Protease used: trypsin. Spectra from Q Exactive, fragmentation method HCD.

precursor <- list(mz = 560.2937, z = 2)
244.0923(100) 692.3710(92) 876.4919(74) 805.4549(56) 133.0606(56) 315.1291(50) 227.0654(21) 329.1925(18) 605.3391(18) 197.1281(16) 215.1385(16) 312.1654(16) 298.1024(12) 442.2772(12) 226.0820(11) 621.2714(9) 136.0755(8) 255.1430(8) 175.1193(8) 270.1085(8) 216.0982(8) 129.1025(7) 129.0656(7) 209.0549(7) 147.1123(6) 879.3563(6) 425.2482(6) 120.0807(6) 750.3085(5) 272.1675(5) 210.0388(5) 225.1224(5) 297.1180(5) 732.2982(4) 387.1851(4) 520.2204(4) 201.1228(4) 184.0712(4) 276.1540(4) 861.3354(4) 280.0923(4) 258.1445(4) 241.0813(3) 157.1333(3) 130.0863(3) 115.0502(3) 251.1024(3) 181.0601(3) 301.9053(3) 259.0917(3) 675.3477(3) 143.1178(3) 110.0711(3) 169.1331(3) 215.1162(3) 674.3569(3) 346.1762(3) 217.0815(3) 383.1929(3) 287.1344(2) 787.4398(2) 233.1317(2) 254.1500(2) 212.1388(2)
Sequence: DQAISYLGPR
Match confidence: 50%
Runners-up: DQAISYIGPR - 50%
The I/L forms fit the peaks equally well.
Matched peaks, assuming the first: 136.0755: Imm-Y, 175.1193: y1, 201.1228: internal-IS, 216.0982: a2, 226.0820: b2-H2O, 227.0654: b2-NH3, 244.0923: b2, 251.1024: internal-SY, 255.1430: y2-NH3, 272.1675: y2, 287.1344: a3, 297.1180: b3-H2O, 298.1024: b3-NH3, 312.1654: y3-NH3, 315.1291: b3, 329.1925: y3, 425.2482: y4-NH3, 442.2772: y4, 605.3391: y5, 674.3569: y6-H2O, 675.3477: y6-NH3, 692.3710: y6, 787.4398: y7-H2O, 805.4549: y7, 876.4919: y8